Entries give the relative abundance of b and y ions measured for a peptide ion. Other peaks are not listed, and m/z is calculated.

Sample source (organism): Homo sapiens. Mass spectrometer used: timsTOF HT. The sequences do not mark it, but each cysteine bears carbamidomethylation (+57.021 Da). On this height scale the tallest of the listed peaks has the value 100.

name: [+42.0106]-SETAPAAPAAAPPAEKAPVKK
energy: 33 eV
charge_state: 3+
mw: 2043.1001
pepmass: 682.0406
m=259.092 h=8 (b2); m=275.208 h=3 (y2); m=360.140 h=12 (b3); m=374.276 h=4 (y3); m=400.255 h=2 (y7^2)
m=431.177 h=7 (b4); m=471.329 h=9 (y4); m=484.300 h=2 (y9^2); m=528.230 h=1 (b5); m=532.827 h=8 (y10^2)
m=542.366 h=3 (y5); m=568.345 h=2 (y11^2); m=599.267 h=3 (b6); m=603.864 h=2 (y12^2); m=639.382 h=2 (y13^2)
m=670.304 h=2 (b7); m=670.461 h=3 (y6); m=687.909 h=30 (y14^2); m=723.427 h=9 (y15^2); m=758.946 h=3 (y16^2)
m=767.357 h=1 (b8); m=799.504 h=1 (y7); m=807.472 h=100 (y17^2); m=838.394 h=1 (b9); m=842.991 h=13 (y18^2)
m=870.541 h=2 (y8); m=893.515 h=7 (y19^2); m=909.431 h=2 (b10); m=949.505 h=1 (b20^2); m=958.036 h=2 (y20^2)
m=967.594 h=5 (y9); m=1064.646 h=14 (y10); m=1135.683 h=1 (y11); m=1206.720 h=1 (y12); m=1277.758 h=1 (y13)
m=1374.810 h=3 (y14); m=1445.848 h=1 (y15); m=1516.885 h=1 (y16); m=1613.937 h=1 (y17)
//

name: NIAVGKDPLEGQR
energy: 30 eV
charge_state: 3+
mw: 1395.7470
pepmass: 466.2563
m=303.178 h=55 (y2); m=350.193 h=70 (y6^2); m=360.199 h=52 (y3); m=398.240 h=100 (b4); m=489.242 h=37 (y4)
m=585.317 h=98 (y11^2); m=602.326 h=21 (y5); m=699.378 h=32 (y6); m=795.436 h=30 (b8); m=814.405 h=38 (y7)
m=999.522 h=14 (y9)
//

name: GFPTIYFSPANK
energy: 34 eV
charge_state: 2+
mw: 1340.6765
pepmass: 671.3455
m=261.156 h=41 (y2); m=429.246 h=55 (y4); m=516.278 h=26 (y5); m=516.282 h=40 (b5); m=663.346 h=100 (y6)
m=679.345 h=38 (b6); m=826.409 h=98 (y7); m=826.413 h=41 (b7); m=939.493 h=77 (y8); m=1040.541 h=33 (y9)
m=1137.594 h=27 (y10)
//